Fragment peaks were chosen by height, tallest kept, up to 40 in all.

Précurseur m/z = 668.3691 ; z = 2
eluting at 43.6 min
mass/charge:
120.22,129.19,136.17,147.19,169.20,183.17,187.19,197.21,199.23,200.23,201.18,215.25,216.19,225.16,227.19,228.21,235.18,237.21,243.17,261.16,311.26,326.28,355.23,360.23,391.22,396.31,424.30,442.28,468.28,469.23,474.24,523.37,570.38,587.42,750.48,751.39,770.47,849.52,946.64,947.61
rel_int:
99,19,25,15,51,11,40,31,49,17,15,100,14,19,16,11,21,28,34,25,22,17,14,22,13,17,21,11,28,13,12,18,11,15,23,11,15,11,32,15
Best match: EIFPVNLYVGGK (confident)
PTMs: none | Molecular formula: C64H98N14O17 | Calculated monoisotopic mass: 1334.7234 Da | Precursor error: +0.2 ppm | Explained intensity: 52% | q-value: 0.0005 | Protein match: leucine--tRNA ligase (LOC552532, A0A7M7M194) | Organism: Apis mellifera | Order taken from the database: E1-I2, N6-L7
Explained peaks:
  120.22 imm. F
  129.19 y1-H2O
  136.17 imm. Y
  147.19 y1
  187.19 y2-NH3
  215.25 a2
  225.16 b2-H2O
  243.17 b2
  261.16 y3
  360.23 y4
  523.37 y5
  750.48 y7
  751.39 y7 13C
  849.52 y8
  946.64 y9
  947.61 y9 13C

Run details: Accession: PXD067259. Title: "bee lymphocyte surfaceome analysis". Organism of origin: Apis mellifera. The protease used was trypsin. Setup: Orbitrap Exploris 240, HCD. Fragment m/z values are accurate only to about 0.5.